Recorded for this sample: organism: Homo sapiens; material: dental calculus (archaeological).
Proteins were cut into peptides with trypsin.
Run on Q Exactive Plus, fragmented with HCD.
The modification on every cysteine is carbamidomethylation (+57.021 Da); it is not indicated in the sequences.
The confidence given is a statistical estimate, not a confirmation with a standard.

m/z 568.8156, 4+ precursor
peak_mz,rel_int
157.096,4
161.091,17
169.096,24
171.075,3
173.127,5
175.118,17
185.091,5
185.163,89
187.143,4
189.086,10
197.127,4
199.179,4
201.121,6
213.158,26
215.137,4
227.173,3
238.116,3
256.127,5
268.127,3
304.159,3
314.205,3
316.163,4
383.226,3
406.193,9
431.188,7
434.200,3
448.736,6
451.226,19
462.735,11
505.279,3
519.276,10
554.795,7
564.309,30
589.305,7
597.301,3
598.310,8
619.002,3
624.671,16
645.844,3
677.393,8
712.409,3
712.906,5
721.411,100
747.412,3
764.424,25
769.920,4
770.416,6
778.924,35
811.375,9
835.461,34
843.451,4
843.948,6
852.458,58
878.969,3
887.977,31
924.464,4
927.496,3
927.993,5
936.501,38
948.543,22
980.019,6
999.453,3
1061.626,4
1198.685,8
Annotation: 175.118 [y1]; 304.159 [y2]; 451.226 [y3]; 564.309 [y4]; 677.393 [y5]; 764.424 [y6]; 835.461 [y7]; 948.543 [y8]; 1061.626 [y9]; 1198.685 [y10]; 721.411 [y12²⁺]; 778.924 [y13²⁺]; 852.458 [y14²⁺]; 887.977 [y15²⁺]; 936.501 [y16²⁺]; 624.671 [y16³⁺]; 980.019 [y17²⁺]; 213.158 [b2]; 314.205 [b3]; 434.200 [y3-NH3]; 712.409 [y12-H2O²⁺]; 769.920 [y13-H2O²⁺]; 770.416 [y13-NH3²⁺]; 843.451 [y14-H2O²⁺]; 843.948 [y14-NH3²⁺]; 878.969 [y15-H2O²⁺]; 927.496 [y16-H2O²⁺]; 927.993 [y16-NH3²⁺]; 383.226 [b4-H2O]; 597.301 [b11-H2O²⁺]; 185.163 [a2]; 157.096 [int(SP-CO)]; 161.091 [int(TS-CO)]; 169.096 [int(PA)]; 171.075 [int(TS-H2O)]; 173.127 [int(SI-CO)]; 185.091 [int(SP)]; 187.143 [int(IT-CO)]; 189.086 [int(TS)]; 197.127 [int(IT-H2O)]; 199.179 [int(IL-CO)]; 201.121 [int(SI)]; 215.137 [int(IT)]; 227.173 [int(IL)]; 238.116 [int(SPA-H2O)]; 256.127 [int(SPA)]; 316.163 [int(PAF)]; 431.188 [int(PAFD)]; 712.906 [y12-H2O²⁺ 13C]
Sequence: VITSPAFDSRHILASILFER
Match confidence: 99%
Mods: none | Theoretical neutral mass: 2271.2376 Da | Cleavages seen: 17 of 19 | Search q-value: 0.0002 | Precursor neutral mass: 2271.233 Da